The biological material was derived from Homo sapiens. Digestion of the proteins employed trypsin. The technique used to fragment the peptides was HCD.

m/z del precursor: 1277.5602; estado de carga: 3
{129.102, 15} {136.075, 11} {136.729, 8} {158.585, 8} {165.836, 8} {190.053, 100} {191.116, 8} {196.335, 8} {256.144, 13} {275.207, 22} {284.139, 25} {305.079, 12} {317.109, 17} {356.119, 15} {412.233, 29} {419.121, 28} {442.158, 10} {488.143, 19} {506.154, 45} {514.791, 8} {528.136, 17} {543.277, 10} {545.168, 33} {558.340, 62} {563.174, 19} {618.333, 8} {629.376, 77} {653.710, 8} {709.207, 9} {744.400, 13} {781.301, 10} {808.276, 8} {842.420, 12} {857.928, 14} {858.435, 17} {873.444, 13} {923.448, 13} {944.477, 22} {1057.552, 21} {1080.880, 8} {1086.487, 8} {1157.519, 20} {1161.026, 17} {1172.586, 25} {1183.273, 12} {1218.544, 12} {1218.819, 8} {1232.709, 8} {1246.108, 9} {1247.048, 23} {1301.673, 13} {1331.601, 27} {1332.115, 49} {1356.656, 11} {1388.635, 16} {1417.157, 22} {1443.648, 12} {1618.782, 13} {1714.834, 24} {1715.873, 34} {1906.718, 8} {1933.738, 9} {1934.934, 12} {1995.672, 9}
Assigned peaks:
275.207	y2
558.340	y4
629.376	y5
744.400	y6
873.444	y7
944.477	y8
1057.552	y9
1172.586	y10
1714.834	y15
857.928	y15++
923.448	y16++
1331.601	y24++
506.154	b4
563.174	b5
129.102	y1-H2O
1443.648	y27-NH3++
488.143	b4-H2O
545.168	b5-H2O
709.207	b6-NH3
412.233	int PWK
543.277	int PSTEK
136.075	imm. Y
858.435	y15++ 13C
Peptide: (+43.01)-M(+15.99)NNSGYSDAGLGLGDETDEMPSTEKDLAEDAPWKK (highly likely)
PTMs: carbamylation on the N-terminus and oxidation on M1
Elemental formula: C159H244N42O64S2
Calculated mass: 3829.6571 Da
Precursor mass error: +0.4 ppm
Share of listed intensity explained: 46%
Cleavages seen: 13 of 34
From protein: Filamin-C (FLNC, Q14315)
Taxon: Homo sapiens
Neutral mass: 3829.659 Da
Stretches of unproven order: M1-S4, Y6-L11, G12-E19, P21-K25, P32-W33